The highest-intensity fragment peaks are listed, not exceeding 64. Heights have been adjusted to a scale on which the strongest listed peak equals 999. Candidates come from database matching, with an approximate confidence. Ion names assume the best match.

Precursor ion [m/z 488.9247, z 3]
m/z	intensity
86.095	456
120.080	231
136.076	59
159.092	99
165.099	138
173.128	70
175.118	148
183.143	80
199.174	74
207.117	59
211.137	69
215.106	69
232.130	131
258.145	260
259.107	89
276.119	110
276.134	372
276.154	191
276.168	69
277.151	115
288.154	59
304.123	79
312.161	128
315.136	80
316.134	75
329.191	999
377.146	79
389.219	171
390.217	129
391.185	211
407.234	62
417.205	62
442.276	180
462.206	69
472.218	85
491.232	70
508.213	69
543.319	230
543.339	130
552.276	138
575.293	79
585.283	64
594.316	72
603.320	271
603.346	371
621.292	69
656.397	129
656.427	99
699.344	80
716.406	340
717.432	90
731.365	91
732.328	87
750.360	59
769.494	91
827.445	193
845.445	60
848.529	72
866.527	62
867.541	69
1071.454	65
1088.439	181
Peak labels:
| m/z | ion |
|---|---|
| 86.095 | Imm-L/I |
| 603.346 | y5 |
| 716.406 | y6 |
| 258.145 | y2-H2O |
| 120.080 | Imm-F |
| 391.185 | y3 |
| 827.445 | y7-NH3 |
| 276.154 | y2 |
| 159.092 | Imm-W |
| 731.365 | b6-H2O |
| 732.328 | b6-NH3 |
| 575.293 | int(FWQL) |
| 173.128 | a2 |
| 508.213 | int(SSFW) |
| 621.292 | b5 |
| 417.205 | b4-H2O |
| 288.154 | b3 |
Best hit: LSSFWQLIVDEK
Certainty: 95%
Alternative assignments: none
Molecular formula: C69H105N15O20; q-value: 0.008; From protein: Stalled ribosome sensor GCN1 (GCN1, Q92616); Protein positions: 510-521; Protein's organism: Homo sapiens; Precursor neutral mass: 1463.752 Da

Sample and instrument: Sample species: Homo sapiens. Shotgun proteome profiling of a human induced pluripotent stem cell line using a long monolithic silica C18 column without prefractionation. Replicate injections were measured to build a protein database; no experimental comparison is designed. Conditions of this sample: material: induced pluripotent stem cells; strain: 32R1-P32. Proteins were subjected to digestion with trypsin. The mass spectrometer was TripleTOF 5600.